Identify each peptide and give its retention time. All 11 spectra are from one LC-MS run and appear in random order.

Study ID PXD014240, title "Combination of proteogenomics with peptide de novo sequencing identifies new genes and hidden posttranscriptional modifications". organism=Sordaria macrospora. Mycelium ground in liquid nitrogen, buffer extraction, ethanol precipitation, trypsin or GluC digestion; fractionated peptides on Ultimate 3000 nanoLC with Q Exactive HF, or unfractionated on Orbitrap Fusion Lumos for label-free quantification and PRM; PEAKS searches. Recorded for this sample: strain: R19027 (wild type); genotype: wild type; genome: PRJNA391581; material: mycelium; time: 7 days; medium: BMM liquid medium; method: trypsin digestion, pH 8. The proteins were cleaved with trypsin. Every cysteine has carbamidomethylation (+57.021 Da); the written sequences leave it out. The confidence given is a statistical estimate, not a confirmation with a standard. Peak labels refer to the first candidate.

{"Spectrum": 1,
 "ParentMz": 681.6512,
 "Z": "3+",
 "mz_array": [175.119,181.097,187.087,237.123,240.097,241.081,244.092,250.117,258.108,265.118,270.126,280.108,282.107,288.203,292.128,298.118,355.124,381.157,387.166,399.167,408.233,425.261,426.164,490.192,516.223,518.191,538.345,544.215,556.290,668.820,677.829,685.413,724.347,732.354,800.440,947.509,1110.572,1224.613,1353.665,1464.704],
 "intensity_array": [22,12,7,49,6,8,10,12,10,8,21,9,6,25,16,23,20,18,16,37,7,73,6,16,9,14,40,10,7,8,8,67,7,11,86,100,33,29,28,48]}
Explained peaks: y1 = 175.119; internal TY-CO = 237.123; internal QE-H2O = 240.097; internal EN = 244.092; internal QE = 258.108; internal TY = 265.118; a2 = 270.126; b2-H2O = 280.108; y2 = 288.203; internal YQ = 292.128; b2 = 298.118; b3-H2O = 381.157; b3 = 399.167; y3-NH3 = 408.233; y3 = 425.261; internal YFD = 426.164; y4 = 538.345; b4-H2O = 544.215; y10-NH3++ = 668.820; y5 = 685.413; y11-H2O++ = 732.354; y6 = 800.440; y7 = 947.509; y8 = 1110.572; y9 = 1224.613; y10 = 1353.665
Candidate sequences:
1. [Gln->pyro-Glu]-QWTYQENYFDFIHLR: secure, 99%
Elution time: 97.1 minutes

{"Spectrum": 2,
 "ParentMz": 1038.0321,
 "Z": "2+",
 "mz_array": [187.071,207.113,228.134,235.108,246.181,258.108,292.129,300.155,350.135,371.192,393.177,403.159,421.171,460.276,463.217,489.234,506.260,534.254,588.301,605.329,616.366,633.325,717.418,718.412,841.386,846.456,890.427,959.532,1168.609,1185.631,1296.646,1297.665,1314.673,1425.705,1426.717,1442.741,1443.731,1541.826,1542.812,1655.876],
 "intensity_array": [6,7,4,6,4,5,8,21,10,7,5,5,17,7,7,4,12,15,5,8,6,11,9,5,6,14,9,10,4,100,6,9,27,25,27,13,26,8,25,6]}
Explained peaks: internal GE = 187.071; a2 = 207.113; internal VQ = 228.134; b2 = 235.108; y2 = 246.181; internal QE = 258.108; b3 = 292.129; internal GEL = 300.155; internal YGE = 350.135; internal GVDV = 371.192; a4 = 393.177; b4-H2O = 403.159; b4 = 421.171; y4 = 460.276; internal YGEL = 463.217; a5 = 506.260; b5 = 534.254; a6 = 605.329; y6 = 616.366; b6 = 633.325; y7 = 717.418; y8 = 846.456; b8 = 890.427; y9 = 959.532; y11-NH3 = 1168.609; y11 = 1185.631; y12-NH3 = 1297.665; y12 = 1314.673; y13-NH3 = 1425.705; y13-NH3 13C = 1426.717; y13 = 1442.741; y14 = 1541.826
Candidate sequences:
1. AYGELVQEPEIETGVDVVK: secure, 99%
Elution time: 65.2 minutes

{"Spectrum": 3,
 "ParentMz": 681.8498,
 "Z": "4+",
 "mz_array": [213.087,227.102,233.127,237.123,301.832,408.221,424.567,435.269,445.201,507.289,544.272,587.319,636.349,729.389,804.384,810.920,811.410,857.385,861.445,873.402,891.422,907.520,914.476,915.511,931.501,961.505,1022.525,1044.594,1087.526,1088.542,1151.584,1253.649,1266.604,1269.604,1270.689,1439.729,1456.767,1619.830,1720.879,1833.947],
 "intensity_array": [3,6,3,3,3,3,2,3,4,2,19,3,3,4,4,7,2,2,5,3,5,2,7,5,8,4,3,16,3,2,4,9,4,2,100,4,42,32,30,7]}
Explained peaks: internal PE = 227.102; y3 = 435.269; b4 = 445.201; b5 = 544.272; y10++ = 587.319; b7 = 804.384; b8-H2O = 873.402; b8 = 891.422; y8-NH3 = 914.476; y8 = 931.501; y9 = 1044.594; b10-H2O = 1087.526; b10-NH3 = 1088.542; y11-NH3 = 1253.649; y11 = 1270.689; y12-NH3 = 1439.729; y12 = 1456.767; y13 = 1619.830; y14 = 1720.879; y15 = 1833.947
Candidate sequences:
1. SNKDVPYSLTYWPEIPGRGEFIR: secure, 99%
Elution time: 69.3 minutes

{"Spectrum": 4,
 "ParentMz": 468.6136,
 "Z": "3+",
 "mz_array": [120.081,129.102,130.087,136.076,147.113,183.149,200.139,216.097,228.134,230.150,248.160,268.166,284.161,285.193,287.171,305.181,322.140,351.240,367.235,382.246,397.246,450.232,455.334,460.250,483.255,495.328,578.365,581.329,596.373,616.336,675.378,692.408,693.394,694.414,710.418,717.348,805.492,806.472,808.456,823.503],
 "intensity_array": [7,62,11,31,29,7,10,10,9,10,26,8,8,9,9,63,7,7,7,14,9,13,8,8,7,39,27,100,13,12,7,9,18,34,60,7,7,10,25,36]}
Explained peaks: y1-H2O = 129.102; y1-NH3 = 130.087; Y immonium = 136.076; y1 = 147.113; internal NL-CO = 200.139; internal TN = 216.097; internal NL = 228.134; y2-H2O = 230.150; y2 = 248.160; b3-NH3 = 268.166; b3 = 285.193; y3-H2O = 287.171; y3 = 305.181; internal YGT = 322.140; internal VGPL = 367.235; b4 = 382.246; y4-H2O = 450.232; b5 = 495.328; b6-H2O = 578.365; y5 = 581.329; b6 = 596.373; b7-H2O = 692.408; b7-NH3 = 693.394; y6 = 694.414; b7 = 710.418; b8-H2O = 805.492; b8-NH3 = 806.472; y7 = 808.456; b8 = 823.503
Candidate sequences:
1. KVGPLTNLIYGTK: secure, 99%
Elution time: 46.0 minutes

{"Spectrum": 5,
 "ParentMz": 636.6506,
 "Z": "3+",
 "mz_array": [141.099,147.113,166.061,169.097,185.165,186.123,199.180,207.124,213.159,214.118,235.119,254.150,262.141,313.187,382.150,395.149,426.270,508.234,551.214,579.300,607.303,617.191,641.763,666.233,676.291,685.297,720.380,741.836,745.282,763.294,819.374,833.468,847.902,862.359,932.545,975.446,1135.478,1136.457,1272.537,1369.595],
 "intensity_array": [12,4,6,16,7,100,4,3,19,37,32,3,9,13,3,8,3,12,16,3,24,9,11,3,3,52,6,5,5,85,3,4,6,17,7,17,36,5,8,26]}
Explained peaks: y1 = 147.113; internal VL-CO = 185.165; a2 = 186.123; internal PH-CO = 207.124; internal VL = 213.159; b2 = 214.118; internal PH = 235.119; y2 = 262.141; b3 = 313.187; y6++ = 382.150; internal PHC = 395.149; b4 = 426.270; internal IPHC = 508.234; y4 = 551.214; internal PHCLV = 607.303; internal PDCED = 617.191; y5 = 666.233; y11-H2O++ = 676.291; y11++ = 685.297; y12++ = 741.836; y6-H2O = 745.282; y6 = 763.294; y7 = 862.359; y8 = 975.446; y9 = 1135.478; y10 = 1272.537; y11 = 1369.595
Candidate sequences:
1. NVVLIPHCLVPDCEDK: secure, 99%
Elution time: 57.2 minutes

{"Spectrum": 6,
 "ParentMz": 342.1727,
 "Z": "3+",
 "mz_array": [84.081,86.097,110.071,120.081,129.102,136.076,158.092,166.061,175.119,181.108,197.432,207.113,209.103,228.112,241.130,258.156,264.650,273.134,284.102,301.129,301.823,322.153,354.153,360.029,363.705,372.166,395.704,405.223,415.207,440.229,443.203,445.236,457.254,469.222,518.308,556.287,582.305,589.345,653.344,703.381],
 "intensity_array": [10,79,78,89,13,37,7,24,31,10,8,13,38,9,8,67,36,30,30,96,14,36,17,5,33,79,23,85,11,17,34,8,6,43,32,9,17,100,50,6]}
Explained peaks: L/I immonium = 86.097; H immonium = 110.071; F immonium = 120.081; Y immonium = 136.076; y1-NH3 = 158.092; y1 = 175.119; internal HA-CO = 181.108; a2 = 207.113; internal HA = 209.103; y2-CH4SO = 258.156; internal YH-CO = 273.134; internal YH = 301.129; y2 = 322.153; b3-H2O = 354.153; y6-CH4SO++ = 363.705; b3 = 372.166; y6++ = 395.704; y3-CH4SO = 405.223; a4 = 415.207; b4 = 443.203; y3 = 469.222; y4-CH4SO = 518.308; b5 = 556.287; y4 = 582.305; y5-CH4SO = 589.345; y5 = 653.344
Candidate sequences:
1. AYHALFM[Oxidation]R: secure, 99%
Elution time: 18.4 minutes

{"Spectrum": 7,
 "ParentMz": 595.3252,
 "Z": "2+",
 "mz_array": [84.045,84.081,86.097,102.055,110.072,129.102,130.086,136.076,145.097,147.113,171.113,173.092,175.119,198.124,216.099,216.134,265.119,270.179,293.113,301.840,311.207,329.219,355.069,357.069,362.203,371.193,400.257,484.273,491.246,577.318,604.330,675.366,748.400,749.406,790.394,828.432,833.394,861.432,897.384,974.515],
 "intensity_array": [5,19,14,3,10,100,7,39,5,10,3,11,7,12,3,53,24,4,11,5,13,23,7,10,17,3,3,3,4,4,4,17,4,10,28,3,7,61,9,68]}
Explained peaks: E-H2O immonium = 84.045; K-NH3 immonium = 84.081; L/I immonium = 86.097; E immonium = 102.055; y1-H2O = 129.102; y1-NH3 = 130.086; y1 = 147.113; b2-H2O = 198.124; internal SQ = 216.099; b2 = 216.134; b3-H2O = 311.207; b3 = 329.219; y3 = 362.203; internal IADA = 371.193; b4 = 400.257; y4 = 491.246; y5 = 604.330; y6 = 675.366; y7 = 790.394; y8 = 861.432; y9 = 974.515
Candidate sequences:
1. SKIADALESQK: secure, 99%
Elution time: 15.0 minutes

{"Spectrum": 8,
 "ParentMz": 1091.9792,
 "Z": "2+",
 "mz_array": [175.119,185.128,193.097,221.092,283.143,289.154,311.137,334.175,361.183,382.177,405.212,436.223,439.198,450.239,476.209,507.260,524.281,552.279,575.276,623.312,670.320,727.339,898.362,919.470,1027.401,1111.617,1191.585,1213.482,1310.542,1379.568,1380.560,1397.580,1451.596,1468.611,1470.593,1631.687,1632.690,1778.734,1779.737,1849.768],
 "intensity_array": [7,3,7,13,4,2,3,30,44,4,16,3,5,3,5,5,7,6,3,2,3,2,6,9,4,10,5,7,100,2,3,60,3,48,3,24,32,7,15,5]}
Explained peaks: y1 = 175.119; internal LA = 185.128; a2 = 193.097; b2 = 221.092; internal FY-CO = 283.143; internal FY = 311.137; b3 = 334.175; y3 = 361.183; internal AFY = 382.177; b4 = 405.212; y4 = 476.209; a5 = 524.281; b5 = 552.279; y5 = 575.276; y7 = 898.362; y8 = 1027.401; y9 = 1213.482; y10 = 1310.542; y11-H2O = 1379.568; y11-NH3 = 1380.560; y11 = 1397.580; y12-NH3 = 1451.596; y12 = 1468.611; y13 = 1631.687; y13 13C = 1632.690; y14 = 1778.734; y15 = 1849.768
Candidate sequences:
1. GYLAFYASPWECYVDGER: secure, 99%
Elution time: 86.4 minutes

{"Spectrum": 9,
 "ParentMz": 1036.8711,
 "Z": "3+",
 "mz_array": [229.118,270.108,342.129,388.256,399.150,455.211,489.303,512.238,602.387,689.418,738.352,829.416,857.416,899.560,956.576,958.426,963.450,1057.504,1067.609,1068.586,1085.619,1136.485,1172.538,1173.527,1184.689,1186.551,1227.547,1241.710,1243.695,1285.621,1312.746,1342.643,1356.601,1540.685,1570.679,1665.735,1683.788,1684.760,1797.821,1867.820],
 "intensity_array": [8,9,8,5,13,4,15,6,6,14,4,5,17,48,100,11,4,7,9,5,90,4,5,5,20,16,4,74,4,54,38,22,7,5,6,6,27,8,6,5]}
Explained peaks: b2 = 229.118; internal GPD = 270.108; internal PDE = 342.129; y4 = 388.256; internal GPDE = 399.150; internal PDEL = 455.211; y5 = 489.303; y6 = 602.387; y7 = 689.418; a8 = 829.416; b8 = 857.416; y9 = 899.560; y10 = 956.576; y11-H2O = 1067.609; y11-NH3 = 1068.586; y11 = 1085.619; y12 = 1184.689; b11 = 1186.551; y13 = 1241.710; b12 = 1285.621; y14 = 1312.746; b13 = 1342.643
Candidate sequences:
1. IDVGYTAHPTMVGPDELAGVEGPLSITAAVK: secure, 99%
Elution time: 84.2 minutes

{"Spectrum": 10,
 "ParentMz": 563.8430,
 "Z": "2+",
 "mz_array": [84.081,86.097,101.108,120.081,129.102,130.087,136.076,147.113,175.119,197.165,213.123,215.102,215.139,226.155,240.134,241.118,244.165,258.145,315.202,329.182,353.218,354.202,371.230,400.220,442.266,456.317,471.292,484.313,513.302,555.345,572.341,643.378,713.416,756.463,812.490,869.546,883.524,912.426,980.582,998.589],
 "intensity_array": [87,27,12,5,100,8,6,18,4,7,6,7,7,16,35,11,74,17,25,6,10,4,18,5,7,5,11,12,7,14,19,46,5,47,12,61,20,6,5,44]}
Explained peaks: K-NH3 immonium = 84.081; L/I immonium = 86.097; a1 = 101.108; y1-H2O = 129.102; y1-NH3 = 130.087; y1 = 147.113; y2-H2O = 226.155; b2-H2O = 240.134; b2-NH3 = 241.118; y2 = 244.165; b2 = 258.145; y3 = 315.202; internal ATGV = 329.182; b3-H2O = 353.218; b3-NH3 = 354.202; b3 = 371.230; b9++ = 442.266; a4 = 456.317; y5 = 471.292; b4 = 484.313; b5 = 555.345; y6 = 572.341; y7 = 643.378; b7 = 713.416; y8 = 756.463; b8 = 812.490; y9 = 869.546; b9 = 883.524; b10 = 980.582; y10 = 998.589
Candidate sequences:
1. KEILATGVAPK: secure, 99%
Elution time: 18.8 minutes

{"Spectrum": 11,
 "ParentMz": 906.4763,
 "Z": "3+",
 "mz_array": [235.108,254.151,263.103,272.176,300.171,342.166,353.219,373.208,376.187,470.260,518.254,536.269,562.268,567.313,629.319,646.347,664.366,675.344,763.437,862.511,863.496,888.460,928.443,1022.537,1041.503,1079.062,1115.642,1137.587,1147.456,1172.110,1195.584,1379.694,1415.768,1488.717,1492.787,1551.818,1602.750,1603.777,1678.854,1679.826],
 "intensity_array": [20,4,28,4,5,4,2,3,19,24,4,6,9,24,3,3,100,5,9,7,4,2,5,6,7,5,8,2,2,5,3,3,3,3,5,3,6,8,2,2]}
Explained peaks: a2 = 235.108; internal PGV = 254.151; b2 = 263.103; internal LW-CO = 272.176; internal LW = 300.171; internal PGVV = 353.219; y3 = 373.208; b3 = 376.187; y4 = 470.260; b4 = 562.268; y5 = 567.313; y6-H2O = 646.347; y6 = 664.366; b5 = 675.344; y7 = 763.437; y8 = 862.511; b16++ = 928.443; y11 = 1115.642; b12 = 1488.717; y15 = 1551.818; b13 = 1602.750
Candidate sequences:
1. DFLWLYNTLHANNPGVVVPPPPEK: secure, 99%
Elution time: 93.7 minutes